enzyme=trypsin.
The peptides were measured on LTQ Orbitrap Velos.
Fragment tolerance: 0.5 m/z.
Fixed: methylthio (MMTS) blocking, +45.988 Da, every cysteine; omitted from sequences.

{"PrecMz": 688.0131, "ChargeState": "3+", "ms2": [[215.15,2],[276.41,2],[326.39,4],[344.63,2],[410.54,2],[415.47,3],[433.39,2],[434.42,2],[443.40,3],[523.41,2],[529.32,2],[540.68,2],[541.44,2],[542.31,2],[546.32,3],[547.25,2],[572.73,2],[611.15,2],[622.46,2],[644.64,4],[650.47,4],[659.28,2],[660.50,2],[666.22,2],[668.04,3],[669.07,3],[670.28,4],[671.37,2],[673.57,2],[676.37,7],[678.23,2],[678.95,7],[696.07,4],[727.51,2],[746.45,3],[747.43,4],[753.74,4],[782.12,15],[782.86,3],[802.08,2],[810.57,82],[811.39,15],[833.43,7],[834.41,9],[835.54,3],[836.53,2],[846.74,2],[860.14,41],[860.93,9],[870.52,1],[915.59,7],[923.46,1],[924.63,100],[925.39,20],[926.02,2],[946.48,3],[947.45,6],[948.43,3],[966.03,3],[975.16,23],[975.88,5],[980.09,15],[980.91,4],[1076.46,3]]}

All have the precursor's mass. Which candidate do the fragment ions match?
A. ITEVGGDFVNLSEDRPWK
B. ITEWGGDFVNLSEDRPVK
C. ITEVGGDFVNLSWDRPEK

C
The counts of b and y ions that match are 13 for A, 8 for B and 16 for C.

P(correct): 99%
Assigned peaks: y4 (529.32), y10^2+ (622.46), y11^2+ +F (696.07), y13^2+ +GD (782.12), y14^2+ +G (810.57), y15^2+ +V (860.14), y16^2+ +E (924.63), y17^2+ +T (975.16), b4 (443.40)